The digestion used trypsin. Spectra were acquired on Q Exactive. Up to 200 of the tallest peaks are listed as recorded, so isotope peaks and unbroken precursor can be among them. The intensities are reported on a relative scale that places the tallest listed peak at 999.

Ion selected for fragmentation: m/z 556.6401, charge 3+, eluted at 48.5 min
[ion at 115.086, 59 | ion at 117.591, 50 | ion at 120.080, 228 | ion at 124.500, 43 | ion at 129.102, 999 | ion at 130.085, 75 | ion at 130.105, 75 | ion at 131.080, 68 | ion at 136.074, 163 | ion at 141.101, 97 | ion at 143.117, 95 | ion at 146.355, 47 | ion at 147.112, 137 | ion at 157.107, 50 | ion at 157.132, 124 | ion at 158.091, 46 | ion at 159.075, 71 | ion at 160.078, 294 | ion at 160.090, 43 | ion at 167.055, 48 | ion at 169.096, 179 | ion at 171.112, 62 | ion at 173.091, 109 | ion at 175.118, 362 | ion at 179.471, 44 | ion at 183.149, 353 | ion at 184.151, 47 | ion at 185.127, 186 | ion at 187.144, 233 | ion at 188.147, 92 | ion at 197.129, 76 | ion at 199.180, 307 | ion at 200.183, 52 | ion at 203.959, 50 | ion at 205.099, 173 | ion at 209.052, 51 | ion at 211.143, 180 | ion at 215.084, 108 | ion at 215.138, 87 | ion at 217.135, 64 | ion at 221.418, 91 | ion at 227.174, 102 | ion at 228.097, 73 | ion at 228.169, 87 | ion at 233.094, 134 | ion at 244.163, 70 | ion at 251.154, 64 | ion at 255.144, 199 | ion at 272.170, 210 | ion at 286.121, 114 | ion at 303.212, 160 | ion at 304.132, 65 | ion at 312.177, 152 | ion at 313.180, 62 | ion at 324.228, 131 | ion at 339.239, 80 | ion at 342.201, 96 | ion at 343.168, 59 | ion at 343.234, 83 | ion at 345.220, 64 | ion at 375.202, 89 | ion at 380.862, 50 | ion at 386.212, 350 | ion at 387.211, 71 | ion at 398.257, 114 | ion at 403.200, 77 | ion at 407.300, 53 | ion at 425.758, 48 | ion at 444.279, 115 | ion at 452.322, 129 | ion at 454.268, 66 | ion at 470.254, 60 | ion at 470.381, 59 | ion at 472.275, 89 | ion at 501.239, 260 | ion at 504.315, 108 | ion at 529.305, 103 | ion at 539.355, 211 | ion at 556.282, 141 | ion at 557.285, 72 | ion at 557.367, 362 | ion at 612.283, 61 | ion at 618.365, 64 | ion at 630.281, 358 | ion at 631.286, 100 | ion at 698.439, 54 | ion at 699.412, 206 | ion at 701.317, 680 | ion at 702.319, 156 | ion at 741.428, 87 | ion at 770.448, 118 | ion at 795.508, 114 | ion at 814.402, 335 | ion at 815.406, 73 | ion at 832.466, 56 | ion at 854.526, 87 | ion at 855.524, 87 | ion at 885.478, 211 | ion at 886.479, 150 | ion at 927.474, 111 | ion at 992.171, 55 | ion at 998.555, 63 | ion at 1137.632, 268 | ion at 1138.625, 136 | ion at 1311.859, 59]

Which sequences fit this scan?
MTAVKPILLAEDNPR (almost certain)

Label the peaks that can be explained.
701.317 is y6 | 175.118 is y1 | 630.281 is y5 | 386.212 is y3 | 814.402 is y7 | 1137.632 is y10 | 501.239 is y4 | 272.170 is y2 | 255.144 is y2-NH3 | 205.099 is a2 | 702.319 is y6 13C | 233.094 is b2 | 324.228 is int PIL | 452.322 is int KPIL | 286.121 is b3-H2O | 215.084 is b2-H2O | 631.286 is y5 13C | 375.202 is a4 | 741.428 is b7 | 339.239 is int KPI | 403.200 is b4 | 815.406 is y7 13C | 304.132 is b3 | 157.107 is y1-H2O | 158.091 is y1-NH3

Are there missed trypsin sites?
Zero missed sites.